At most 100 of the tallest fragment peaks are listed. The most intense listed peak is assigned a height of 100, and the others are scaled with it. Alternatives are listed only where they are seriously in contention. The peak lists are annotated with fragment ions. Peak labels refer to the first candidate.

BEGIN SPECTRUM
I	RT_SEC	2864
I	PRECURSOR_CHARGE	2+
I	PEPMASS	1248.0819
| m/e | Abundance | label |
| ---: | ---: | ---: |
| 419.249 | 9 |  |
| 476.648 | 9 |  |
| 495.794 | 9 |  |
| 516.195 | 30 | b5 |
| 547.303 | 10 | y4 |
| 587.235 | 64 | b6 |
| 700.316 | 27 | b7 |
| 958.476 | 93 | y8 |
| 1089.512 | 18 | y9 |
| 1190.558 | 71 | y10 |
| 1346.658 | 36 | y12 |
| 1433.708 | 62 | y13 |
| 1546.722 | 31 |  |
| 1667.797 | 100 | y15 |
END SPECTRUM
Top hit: [Formyl]-SAAEEALQSFSGVTMPNAEQPFR
Confidence: very low
Lower-ranked matches: S[Formyl]AAEEALQSFSGVTMPNAEQPFR, very low
Precursor neutral mass: 2494.149 Da

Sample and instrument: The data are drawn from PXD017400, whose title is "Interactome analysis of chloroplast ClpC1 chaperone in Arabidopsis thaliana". In terms of species, the sample is from Arabidopsis thaliana. Experimental condition: material: rosette leaf, StrepTactin affinity eluate. Enzyme: trypsin. The experiment used Q Exactive as its mass spectrometer.